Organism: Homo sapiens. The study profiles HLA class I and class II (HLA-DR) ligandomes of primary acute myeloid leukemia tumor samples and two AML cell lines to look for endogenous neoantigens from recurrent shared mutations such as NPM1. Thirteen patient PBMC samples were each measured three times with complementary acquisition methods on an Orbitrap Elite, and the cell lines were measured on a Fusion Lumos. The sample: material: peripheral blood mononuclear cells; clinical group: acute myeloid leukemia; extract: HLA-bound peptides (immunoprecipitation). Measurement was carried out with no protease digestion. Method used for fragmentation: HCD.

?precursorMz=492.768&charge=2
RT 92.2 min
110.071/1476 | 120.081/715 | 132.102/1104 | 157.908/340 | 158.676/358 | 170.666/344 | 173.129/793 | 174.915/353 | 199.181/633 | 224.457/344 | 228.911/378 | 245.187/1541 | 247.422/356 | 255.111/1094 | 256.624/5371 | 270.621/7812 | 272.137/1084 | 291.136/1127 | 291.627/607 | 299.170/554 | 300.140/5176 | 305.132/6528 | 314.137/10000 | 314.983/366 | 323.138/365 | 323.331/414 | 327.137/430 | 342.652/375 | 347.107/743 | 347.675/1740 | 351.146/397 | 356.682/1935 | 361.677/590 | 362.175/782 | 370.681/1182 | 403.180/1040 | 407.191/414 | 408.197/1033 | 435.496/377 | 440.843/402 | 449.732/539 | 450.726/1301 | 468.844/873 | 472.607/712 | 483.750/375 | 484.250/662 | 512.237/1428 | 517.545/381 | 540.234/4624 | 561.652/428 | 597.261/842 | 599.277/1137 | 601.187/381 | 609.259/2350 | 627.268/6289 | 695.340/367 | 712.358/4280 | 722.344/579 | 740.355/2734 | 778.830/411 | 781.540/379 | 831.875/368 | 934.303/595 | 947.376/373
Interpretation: DRMHSLLI
Probability correct: 0.98
Mods: none | Formula: C42H73N13O12S | Calculated monoisotopic mass: 983.5222 Da | Share of listed intensity explained: 60% | Backbone bonds with an ion: 6 of 7 | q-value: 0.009 | Observed mass: 983.521 Da
Annotated peaks:
110.071  immonium H
132.102  y1
245.187  y2
255.111  b2-NH3
270.621  b4++
272.137  b2
305.132  b5-H2O++
314.137  b5++
361.677  b6-H2O++
370.681  b6++
403.180  b3
484.250  precursor-NH3++
540.234  b4
599.277  a5
609.259  b5-H2O
627.268  b5
712.358  a6
722.344  b6-H2O
740.355  b6